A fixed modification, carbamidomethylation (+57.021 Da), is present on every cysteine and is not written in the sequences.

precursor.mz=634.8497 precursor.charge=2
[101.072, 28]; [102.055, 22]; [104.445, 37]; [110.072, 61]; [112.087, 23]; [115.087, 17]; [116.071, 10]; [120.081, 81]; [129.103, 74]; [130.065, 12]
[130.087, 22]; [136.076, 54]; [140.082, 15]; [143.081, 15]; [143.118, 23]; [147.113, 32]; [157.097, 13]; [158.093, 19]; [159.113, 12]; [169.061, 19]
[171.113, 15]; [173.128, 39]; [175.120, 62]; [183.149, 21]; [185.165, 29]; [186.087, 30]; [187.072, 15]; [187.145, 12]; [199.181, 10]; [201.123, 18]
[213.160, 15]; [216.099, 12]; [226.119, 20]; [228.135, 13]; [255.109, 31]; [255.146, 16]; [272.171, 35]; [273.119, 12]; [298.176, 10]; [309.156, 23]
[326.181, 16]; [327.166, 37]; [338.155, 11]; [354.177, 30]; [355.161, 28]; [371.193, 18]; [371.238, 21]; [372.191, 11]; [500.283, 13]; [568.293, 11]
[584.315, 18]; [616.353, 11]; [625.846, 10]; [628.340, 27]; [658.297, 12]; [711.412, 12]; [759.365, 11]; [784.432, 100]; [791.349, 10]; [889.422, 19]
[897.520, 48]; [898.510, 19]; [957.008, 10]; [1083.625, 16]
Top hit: QGSVLGVQEVPR, probability 99%
Modified residues: none
Elemental formula: C54H93N17O18
Calculated monoisotopic mass: 1267.6884 Da
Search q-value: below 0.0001
Protein match: UTP--glucose-1-phosphate uridylyltransferase (galU_2, A0ABR4RAU0)
Position in protein: 154-165
Observed mass: 1267.685 Da
Peak labels: 784.432 = y7+; 175.120 = y1+; 897.520 = y8+; 272.171 = y2+; 255.109 = b3-H2O+; 186.087 = b2+; 354.177 = b4-H2O+; 101.072 = a1+; 355.161 = b4-NH3+; 628.340 = y5+; 112.087 = imm(R-NH3); 102.055 = imm(E); 371.238 = y3+; 169.061 = b2-NH3+; 158.093 = a2+; 1083.625 = y10+; 255.146 = y2-NH3+; 500.283 = y4+; 273.119 = b3+; 372.191 = b4+; 625.846 = parent-H2O++

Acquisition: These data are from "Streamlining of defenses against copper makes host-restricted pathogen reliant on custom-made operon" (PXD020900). The sample analysed here came from Bordetella bronchiseptica. The study examines how Bordetella species cope with copper excess. Bacteria grown in Stainer-Scholte medium with or without 2 mM CuSO4 were analysed by shotgun proteomics of soluble and insoluble fractions to find copper-induced proteins. The sample: material: cells; medium: Stainer-Scholte medium. The proteins were cleaved with trypsin. Acquisition instrument: Q Exactive.